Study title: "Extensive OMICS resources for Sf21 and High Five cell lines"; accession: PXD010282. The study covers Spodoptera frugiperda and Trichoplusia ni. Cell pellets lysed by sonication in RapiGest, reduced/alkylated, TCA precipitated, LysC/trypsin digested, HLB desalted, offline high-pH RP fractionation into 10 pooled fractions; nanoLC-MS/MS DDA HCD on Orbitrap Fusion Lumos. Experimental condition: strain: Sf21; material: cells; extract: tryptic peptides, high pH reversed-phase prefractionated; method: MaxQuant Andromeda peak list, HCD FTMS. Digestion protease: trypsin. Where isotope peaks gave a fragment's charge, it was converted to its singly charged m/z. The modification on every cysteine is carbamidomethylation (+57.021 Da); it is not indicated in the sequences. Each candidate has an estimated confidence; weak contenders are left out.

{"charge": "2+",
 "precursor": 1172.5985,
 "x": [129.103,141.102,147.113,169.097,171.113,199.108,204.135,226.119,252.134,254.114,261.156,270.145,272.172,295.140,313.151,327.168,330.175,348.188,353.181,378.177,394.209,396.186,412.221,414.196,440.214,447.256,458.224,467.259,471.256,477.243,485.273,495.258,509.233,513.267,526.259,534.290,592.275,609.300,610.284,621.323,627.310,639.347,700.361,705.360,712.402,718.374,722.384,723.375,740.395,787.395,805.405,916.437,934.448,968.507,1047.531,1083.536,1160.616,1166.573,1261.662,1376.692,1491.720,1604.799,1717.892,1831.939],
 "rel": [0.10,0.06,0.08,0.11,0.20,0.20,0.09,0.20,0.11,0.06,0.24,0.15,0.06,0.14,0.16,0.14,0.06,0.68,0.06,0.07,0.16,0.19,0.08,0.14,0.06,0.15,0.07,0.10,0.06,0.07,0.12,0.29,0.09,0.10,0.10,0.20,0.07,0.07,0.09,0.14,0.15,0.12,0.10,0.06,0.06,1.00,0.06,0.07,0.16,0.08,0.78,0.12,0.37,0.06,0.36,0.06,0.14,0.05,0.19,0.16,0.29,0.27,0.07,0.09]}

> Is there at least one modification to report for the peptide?
No, nothing to report.

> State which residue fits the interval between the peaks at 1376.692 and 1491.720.
The step is 115.028; aspartate (D) has residue mass 115.027 and matches it.

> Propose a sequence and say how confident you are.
{"TPAGSVNLLDDTLLESPSSVSGGK": "99%"}

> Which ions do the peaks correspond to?
147.113 -> y1 +K | 204.135 -> y2 +G | 261.156 -> y3 +G | 348.188 -> y4 +S | 447.256 -> y5 +V | 534.290 -> y6 +S | 621.323 -> y7 +S | 718.374 -> y8 +P | 805.405 -> y9 +S | 934.448 -> y10 +E | 1047.531 -> y11 +L | 1160.616 -> y12 +L | 1261.662 -> y13 +T | 1376.692 -> y14 +D | 1491.720 -> y15 +D | 1604.799 -> y16 +L | 1717.892 -> y17 +L | 1831.939 -> y18 +N | 199.108 -> b2 +TP | 270.145 -> b3 +A | 327.168 -> b4 +G | 414.196 -> b5 +S | 513.267 -> b6 +V | 627.310 -> b7 +N | 740.395 -> b8 +L | 968.507 -> b10 +LD | 1083.536 -> b11 +D | 129.103 -> y1-H2O | 330.175 -> y4-H2O | 700.361 -> y8-H2O | 787.395 -> y9-H2O | 916.437 -> y10-H2O | 252.134 -> b3-H2O | 396.186 -> b5-H2O | 495.258 -> b6-H2O | 609.300 -> b7-H2O | 610.284 -> b7-NH3 | 722.384 -> b8-H2O | 723.375 -> b8-NH3 | 1166.573 -> b12-H2O | 171.113 -> a2 | 485.273 -> a6 | 712.402 -> a8 | 141.102 -> int(PA-CO) | 169.097 -> int(PA) | 226.119 -> int(PAG) | 313.151 -> int(PAGS) | 412.221 -> int(PAGSV) | 458.224 -> int(PSSVS) | 526.259 -> int(PAGSVN)

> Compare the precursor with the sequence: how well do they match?
Calculated m/z 1172.5976 implies an error of +0.8 ppm.